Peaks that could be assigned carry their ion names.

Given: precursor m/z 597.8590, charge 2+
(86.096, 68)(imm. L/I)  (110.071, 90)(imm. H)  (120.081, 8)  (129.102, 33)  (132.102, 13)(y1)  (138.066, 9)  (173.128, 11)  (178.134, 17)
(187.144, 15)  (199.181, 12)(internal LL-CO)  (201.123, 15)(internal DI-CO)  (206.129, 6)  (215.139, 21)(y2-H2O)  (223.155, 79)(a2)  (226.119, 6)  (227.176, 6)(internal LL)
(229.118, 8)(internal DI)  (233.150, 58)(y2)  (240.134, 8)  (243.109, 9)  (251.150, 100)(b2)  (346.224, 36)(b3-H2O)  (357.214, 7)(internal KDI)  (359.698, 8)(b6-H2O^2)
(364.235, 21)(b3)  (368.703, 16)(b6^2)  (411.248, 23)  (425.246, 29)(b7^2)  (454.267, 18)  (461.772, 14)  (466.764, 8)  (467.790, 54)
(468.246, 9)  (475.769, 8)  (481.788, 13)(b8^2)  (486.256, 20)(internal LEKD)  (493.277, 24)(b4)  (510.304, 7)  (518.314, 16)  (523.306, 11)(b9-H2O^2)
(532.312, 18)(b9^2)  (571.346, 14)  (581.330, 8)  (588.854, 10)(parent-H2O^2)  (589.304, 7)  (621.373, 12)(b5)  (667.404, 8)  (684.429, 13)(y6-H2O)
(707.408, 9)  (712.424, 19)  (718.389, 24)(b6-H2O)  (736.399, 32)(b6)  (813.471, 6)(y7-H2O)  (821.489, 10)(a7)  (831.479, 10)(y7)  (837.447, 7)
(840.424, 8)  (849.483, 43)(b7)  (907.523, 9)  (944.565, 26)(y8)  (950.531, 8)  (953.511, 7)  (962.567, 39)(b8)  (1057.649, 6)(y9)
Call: HLLEKDIITL
Est. probability: 0.99
Modifications: none; Formula: C55H95N13O16; Calculated mass: 1193.7020 Da; Matched intensity: 70%; Bond coverage: 9 of 9; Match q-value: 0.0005; From protein: Caspase-2 (CASP2, P42575); Location: 59-68

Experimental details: Sample: Homo sapiens. Sample conditions: run type: fraction series; strain: SK-N-MC expressing HLA-A*02:01; material: cells; health: Ewing sarcoma; treatment: interferon gamma; dose: 100 IU/mL; time: 24 h; extract: HLA class I peptides (bb7.2 immunoprecipitation); fraction: 6. Data were acquired on peptides that had not been treated with a protease. Measured on Orbitrap Fusion (HCD).